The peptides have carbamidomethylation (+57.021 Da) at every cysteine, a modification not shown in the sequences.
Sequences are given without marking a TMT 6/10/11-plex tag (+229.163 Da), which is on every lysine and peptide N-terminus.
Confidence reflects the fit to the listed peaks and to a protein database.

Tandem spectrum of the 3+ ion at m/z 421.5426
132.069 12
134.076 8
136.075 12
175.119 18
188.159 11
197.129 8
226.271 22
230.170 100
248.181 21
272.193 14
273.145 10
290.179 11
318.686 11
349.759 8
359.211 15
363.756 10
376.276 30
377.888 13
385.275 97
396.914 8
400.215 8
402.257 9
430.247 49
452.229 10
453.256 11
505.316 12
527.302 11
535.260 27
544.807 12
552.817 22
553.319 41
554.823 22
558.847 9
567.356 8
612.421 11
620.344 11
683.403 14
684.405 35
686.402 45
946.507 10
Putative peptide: EAPHM[+15.9949]NYR (confidence 95%)
Formula: C51[13C]4H84N15[15N]O16S | Calculated mass: 1261.6076 Da | Explained intensity: 31% | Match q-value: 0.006 | Protein's organism: Homo sapiens | Stretches of unproven order: H4-M5, N6-Y7
Peak labels: imm. Y (136.075), y1 (175.119), intact tag (230.170), b1 (359.211), a2 (402.257), b2 (430.247), y3 (452.229), b3 (527.302), y4-CH4SO (535.260)

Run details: The sample was obtained from Homo sapiens. Conditions of this sample: strain: SaOS-2; material: osteosarcoma cells; tmt mix: MST4 overexpression and empty vector control, three replicates each. Enzyme used for proteolysis: trypsin. Recorded with HCD fragmentation (instrument: Orbitrap Fusion).